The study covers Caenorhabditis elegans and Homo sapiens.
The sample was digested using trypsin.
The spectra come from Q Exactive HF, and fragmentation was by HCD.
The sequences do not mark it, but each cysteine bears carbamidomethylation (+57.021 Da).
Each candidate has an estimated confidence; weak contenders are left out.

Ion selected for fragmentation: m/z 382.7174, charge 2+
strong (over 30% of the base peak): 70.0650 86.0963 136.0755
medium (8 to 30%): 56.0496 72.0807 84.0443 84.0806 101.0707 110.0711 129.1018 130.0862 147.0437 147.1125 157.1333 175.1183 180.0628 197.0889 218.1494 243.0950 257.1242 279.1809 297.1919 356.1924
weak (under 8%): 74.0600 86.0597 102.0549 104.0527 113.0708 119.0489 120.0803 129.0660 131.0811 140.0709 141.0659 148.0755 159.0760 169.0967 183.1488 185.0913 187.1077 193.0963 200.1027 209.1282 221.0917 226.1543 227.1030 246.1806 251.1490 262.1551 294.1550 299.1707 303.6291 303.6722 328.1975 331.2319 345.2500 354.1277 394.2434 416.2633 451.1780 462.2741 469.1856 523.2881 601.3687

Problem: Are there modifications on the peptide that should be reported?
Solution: The answer is no.

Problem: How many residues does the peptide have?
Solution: It contains 7 residues.

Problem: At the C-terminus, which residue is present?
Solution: K = lysine.

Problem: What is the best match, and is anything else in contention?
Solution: YGAQVVK
Estimated probability: 0.98

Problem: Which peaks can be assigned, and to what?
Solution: 147.1125 [y1+]; 246.1806 [y2+]; 345.2500 [y3+]; 601.3687 [y6+]; 221.0917 [b2+]; 129.1018 [y1-H2O+]; 130.0862 [y1-NH3+]; 193.0963 [a2+]; 257.1242 [int GAQ]; 299.1707 [int AQV]; 356.1924 [int GAQV]; 72.0807 [immonium V]; 84.0443 [immonium Q-NH3]; 84.0806 [immonium K-NH3]; 101.0707 [immonium Q]; 136.0755 [immonium Y]

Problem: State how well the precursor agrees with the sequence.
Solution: Computed m/z 382.7187, giving -3.4 ppm error.

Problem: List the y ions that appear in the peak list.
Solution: y1, y2, y3 and y6.

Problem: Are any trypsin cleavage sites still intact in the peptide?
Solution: No.